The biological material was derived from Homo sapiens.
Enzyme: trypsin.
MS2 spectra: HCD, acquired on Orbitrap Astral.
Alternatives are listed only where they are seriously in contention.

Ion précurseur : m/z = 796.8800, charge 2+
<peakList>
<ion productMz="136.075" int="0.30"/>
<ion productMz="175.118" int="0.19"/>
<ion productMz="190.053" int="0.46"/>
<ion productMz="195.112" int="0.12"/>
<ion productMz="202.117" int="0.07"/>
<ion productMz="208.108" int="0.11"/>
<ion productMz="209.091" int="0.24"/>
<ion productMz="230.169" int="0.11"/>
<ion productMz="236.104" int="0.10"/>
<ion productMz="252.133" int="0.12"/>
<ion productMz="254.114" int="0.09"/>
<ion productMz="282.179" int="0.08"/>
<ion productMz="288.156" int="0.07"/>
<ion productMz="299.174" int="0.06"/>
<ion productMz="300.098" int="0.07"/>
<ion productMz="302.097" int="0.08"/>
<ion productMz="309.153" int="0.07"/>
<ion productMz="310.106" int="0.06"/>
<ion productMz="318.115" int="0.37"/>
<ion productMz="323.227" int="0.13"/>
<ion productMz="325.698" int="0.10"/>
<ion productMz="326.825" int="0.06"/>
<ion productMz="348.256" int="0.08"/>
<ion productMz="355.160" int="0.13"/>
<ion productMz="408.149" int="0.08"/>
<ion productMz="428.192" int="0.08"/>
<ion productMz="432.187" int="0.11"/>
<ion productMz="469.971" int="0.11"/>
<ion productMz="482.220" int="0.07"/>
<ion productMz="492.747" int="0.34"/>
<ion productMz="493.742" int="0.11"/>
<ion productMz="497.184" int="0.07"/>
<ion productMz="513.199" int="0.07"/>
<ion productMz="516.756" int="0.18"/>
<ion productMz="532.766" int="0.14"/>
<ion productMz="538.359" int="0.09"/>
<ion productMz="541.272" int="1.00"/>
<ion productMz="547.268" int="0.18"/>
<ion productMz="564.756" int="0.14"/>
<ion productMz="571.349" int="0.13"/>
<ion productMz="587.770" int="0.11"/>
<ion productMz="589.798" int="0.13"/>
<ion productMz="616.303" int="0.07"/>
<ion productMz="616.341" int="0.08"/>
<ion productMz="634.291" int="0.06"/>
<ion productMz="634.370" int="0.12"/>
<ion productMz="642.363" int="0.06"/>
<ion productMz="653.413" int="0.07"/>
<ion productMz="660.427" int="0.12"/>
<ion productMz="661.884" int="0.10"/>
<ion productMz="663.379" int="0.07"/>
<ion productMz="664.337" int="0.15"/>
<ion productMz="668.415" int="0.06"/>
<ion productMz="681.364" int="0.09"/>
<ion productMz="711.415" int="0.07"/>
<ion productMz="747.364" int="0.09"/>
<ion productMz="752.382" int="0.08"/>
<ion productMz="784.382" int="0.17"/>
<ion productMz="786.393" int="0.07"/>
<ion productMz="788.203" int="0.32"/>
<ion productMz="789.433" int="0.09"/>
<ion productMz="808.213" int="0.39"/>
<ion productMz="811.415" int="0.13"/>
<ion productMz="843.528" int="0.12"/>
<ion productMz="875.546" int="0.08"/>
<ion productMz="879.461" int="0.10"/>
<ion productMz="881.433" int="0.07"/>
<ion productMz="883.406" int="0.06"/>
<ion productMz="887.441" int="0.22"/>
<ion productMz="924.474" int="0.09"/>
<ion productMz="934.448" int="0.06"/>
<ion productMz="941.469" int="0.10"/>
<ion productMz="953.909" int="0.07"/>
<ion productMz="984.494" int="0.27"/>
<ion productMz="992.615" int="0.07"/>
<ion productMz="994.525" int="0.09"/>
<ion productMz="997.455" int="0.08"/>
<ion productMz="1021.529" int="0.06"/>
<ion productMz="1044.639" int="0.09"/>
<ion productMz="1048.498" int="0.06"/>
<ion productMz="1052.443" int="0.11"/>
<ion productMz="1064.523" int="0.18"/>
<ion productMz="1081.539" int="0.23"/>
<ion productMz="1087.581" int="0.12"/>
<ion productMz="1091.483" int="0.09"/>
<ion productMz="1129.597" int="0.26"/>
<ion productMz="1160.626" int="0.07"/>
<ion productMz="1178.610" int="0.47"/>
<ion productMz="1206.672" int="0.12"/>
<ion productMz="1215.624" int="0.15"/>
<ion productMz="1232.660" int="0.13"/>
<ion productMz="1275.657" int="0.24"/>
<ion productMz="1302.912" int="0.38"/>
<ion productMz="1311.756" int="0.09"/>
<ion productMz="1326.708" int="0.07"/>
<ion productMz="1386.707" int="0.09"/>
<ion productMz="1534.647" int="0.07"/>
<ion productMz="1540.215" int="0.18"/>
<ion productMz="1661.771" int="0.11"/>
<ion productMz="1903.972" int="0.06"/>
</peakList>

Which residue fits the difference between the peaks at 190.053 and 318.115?
gap=128.062; residue=glutamine (Q); residue mass=128.059

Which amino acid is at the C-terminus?
The residue is arginine (R).

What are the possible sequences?
1. [Acetyl]-M[Oxidation]QPPPPGPLGDC[Carbamidomethyl]LR (0.99)

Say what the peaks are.
541.272 is y10^2+; 1178.610 is y11; 190.053 is b1; 318.115 is b2; 492.747 is y9^2+; 984.494 is y9; 1275.657 is y12; 1081.539 is y10; 887.441 is y8; 175.118 is y1; 1064.523 is y10-17; 532.766 is y10-17^2+; 589.798 is y11^2+; 252.133 is PPG internal; 254.114 is b2-64; 1386.707 is y13-17; 300.098 is b2-18